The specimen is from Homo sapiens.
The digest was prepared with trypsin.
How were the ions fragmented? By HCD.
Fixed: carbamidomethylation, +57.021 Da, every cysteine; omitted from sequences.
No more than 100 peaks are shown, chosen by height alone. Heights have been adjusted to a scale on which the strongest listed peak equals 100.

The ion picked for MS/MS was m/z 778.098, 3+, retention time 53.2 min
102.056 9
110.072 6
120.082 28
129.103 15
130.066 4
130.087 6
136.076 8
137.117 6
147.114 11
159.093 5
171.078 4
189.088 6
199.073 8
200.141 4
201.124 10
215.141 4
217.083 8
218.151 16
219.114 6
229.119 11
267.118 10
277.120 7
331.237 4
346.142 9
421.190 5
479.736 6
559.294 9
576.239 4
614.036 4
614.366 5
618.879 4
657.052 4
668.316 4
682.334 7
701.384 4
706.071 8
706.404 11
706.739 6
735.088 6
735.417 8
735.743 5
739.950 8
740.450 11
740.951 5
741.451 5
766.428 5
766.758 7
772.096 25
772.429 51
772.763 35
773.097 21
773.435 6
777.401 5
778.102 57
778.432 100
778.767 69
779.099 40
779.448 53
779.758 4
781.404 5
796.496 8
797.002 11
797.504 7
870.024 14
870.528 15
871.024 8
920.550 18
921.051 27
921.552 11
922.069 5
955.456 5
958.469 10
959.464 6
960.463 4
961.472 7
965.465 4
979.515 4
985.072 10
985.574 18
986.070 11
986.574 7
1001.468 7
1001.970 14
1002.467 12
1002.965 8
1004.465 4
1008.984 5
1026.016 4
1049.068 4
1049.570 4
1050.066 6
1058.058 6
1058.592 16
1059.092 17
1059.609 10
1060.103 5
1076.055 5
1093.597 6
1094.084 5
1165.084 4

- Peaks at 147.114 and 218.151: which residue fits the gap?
  Here the gap is 71.037, a match for alanine (A) with its residue mass of 71.037.

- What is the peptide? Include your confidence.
  #1 ESFETFINKRPNKPAELIAK (confidence 0.99)

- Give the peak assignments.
  147.114: y1 | 218.151: y2 | 331.237: y3 | 618.879: y11++ | 739.950: y13++ | 796.496: y14++ | 870.024: y15++ | 920.550: y16++ | 985.072: y17++ | 657.052: y17+++ | 1058.592: y18++ | 706.071: y18+++ | 735.088: y19+++ | 217.083: b2 | 1058.058: b18++ | 1093.597: b19++ | 129.103: y1-H2O | 130.087: y1-NH3 | 200.141: y2-H2O | 201.124: y2-NH3 | 199.073: b2-H2O | 346.142: b3-H2O | 576.239: b5-H2O | 1049.068: b18-H2O++ | 102.056: a1 | 189.088: a2 | 772.096: precursor-H2O+++ | 772.429: precursor-NH3+++ | 778.102: precursor+++ | 277.120: int(FE) | 120.082: immonium F | 706.404: y18+++ 13C | 706.739: y18+++ 13C2 | 735.417: y19+++ 13C | 740.450: y13++ 13C | 740.951: y13++ 13C2 | 741.451: y13++ 13C3 | 772.763: precursor-NH3+++ 13C | 773.097: precursor-NH3+++ 13C2 | 773.435: precursor-NH3+++ 13C3 | 778.432: precursor+++ 13C | 778.767: precursor+++ 13C2 | 779.099: precursor+++ 13C3 | 797.002: y14++ 13C | 797.504: y14++ 13C2 | 870.528: y15++ 13C | 871.024: y15++ 13C2 | 921.051: y16++ 13C | 921.552: y16++ 13C2 | 985.574: y17++ 13C | 986.070: y17++ 13C2 | 986.574: y17++ 13C3 | 1049.570: b18-H2O++ 13C | 1050.066: b18-H2O++ 13C2 | 1059.092: y18++ 13C